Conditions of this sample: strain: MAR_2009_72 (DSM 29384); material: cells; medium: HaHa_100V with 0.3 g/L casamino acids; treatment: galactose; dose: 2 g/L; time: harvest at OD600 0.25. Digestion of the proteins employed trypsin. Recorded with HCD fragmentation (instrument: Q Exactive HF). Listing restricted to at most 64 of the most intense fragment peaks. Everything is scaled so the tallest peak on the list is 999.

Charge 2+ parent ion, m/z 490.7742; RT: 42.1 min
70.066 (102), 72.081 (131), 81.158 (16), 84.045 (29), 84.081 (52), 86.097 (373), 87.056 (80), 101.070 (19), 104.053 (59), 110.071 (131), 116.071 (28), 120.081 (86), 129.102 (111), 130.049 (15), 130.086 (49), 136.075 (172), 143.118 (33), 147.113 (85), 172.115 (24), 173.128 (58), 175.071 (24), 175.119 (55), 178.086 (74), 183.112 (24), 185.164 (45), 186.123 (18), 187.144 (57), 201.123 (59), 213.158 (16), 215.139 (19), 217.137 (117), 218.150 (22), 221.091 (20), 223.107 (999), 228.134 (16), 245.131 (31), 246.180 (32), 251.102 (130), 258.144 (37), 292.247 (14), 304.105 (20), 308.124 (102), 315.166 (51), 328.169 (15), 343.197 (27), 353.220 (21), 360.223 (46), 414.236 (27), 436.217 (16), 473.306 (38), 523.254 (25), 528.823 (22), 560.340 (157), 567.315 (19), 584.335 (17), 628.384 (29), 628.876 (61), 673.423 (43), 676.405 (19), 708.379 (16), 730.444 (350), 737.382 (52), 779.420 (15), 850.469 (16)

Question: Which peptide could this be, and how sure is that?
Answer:
* SYGLSLNVK	near certain, 99%

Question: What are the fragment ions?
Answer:
* 147.113 = y1
* 246.180 = y2
* 360.223 = y3
* 473.306 = y4
* 560.340 = y5
* 673.423 = y6
* 730.444 = y7
* 251.102 = b2
* 308.124 = b3
* 129.102 = y1-H2O
* 130.086 = y1-NH3
* 343.197 = y3-NH3
* 223.107 = a2
* 173.128 = int. LS-CO
* 183.112 = int. LS-H2O
* 201.123 = int. LS
* 221.091 = int. YG
* 228.134 = int. LN
* 258.144 = int. GLS
* 315.166 = int. SLN
* 414.236 = int. SLNV
* 72.081 = Imm-V
* 84.081 = Imm-K-NH3
* 86.097 = Imm-L/I
* 87.056 = Imm-N
* 136.075 = Imm-Y

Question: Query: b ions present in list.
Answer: b2 and b3.

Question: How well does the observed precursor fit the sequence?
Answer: Against the calculated m/z of 490.7742, the error is 0.0 ppm.

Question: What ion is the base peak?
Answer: m/z 223.107, ion a2, the first 2 residues (SY), charge 1+, minus CO.

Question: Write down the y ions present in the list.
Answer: y1, y2, y3, y4, y5, y6 and y7.